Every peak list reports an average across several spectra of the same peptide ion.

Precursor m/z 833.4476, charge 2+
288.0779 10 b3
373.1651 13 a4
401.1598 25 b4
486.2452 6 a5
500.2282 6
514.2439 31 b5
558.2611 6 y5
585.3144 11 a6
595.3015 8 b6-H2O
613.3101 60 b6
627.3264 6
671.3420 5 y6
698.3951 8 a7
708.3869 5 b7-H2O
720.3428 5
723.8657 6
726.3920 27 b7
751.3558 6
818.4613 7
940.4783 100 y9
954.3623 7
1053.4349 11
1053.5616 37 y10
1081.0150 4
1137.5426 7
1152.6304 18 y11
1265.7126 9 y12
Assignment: DDGILVIPTALGC[Carbamidomethyl]PPK (highly likely, 90%)
Explained intensity: 85%; Residues whose order the peaks leave open: D1-G3, P8-A10, G12-K16

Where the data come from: This sample is of Zea mays origin. The peptide ions were fragmented by CID.